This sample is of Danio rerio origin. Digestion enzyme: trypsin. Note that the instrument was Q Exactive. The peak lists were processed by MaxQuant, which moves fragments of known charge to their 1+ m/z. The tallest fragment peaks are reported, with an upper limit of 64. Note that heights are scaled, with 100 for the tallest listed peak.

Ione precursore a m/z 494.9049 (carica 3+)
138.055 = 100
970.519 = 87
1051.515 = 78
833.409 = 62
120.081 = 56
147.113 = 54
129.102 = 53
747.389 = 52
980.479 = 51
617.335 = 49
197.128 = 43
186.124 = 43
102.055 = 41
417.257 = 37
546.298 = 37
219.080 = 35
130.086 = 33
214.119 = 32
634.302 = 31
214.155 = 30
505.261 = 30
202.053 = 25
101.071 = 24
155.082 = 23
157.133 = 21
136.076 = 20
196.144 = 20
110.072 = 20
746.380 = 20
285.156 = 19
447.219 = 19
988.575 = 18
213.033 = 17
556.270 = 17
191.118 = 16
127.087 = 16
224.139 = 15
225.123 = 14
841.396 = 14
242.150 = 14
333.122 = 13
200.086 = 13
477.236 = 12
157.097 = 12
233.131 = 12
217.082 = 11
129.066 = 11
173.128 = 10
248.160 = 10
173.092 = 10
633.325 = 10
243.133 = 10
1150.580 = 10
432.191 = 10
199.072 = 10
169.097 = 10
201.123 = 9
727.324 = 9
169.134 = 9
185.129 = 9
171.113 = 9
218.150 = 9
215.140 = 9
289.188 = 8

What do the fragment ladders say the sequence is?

Charge 3+ and m/z 494.9049 put the neutral mass of the precursor at 1481.693 Da.

For the y series, read from the C-terminus and start from water plus a proton (19.018):
y1 147.113: +128.095 = K
y? 417.257: +270.144 = a gap that may be N + R (this step gives no order)
y? 546.298: +129.041 = E
y? 617.335: +71.037 = A
y? 746.380: +129.045 = E
y? 833.409: +87.029 = S
y? 980.479: +147.070 = F
y? 1051.515: +71.036 = A
y? 1150.580: +99.065 = V
Delta mass, final y ion to intact peptide (MH+): 332.12 = a stretch that the mass alone does not identify

Here is the b series, read from the N-terminus and starting from a proton (1.007):
b2 219.080: +218.073 = a gap that may be A + M(+15.99), or M + S (this step gives no order)
b3 333.122: +114.042 = N
b4 432.191: +99.069 = V

Sequence with mass gaps: <gap 218.073>NVAFSEAE<gap 270.144>K.

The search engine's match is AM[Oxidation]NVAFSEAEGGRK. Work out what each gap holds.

AM[Oxidation] accounts for the 218.073 gap (calc. 218.073).
GGR accounts for the 270.144 gap (calc. 270.144).
Whole peptide: calculated 1481.693 Da, measured 1481.693.

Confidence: firm, 99%
Assignments:
y1 +K: 147.113
y4 +GGR: 417.257
y5 +E: 546.298
y6 +A: 617.335
y7 +E: 746.380
y8 +S: 833.409
y9 +F: 980.479
y10 +A: 1051.515
y11 +V: 1150.580
b2 +AM[Oxidation]: 219.080
b3 +N: 333.122
b4 +V: 432.191
y1-H2O: 129.102
y1-NH3: 130.086
b2-CH4SO: 155.082
internal NVA: 285.156
immonium E: 102.055
immonium F: 120.081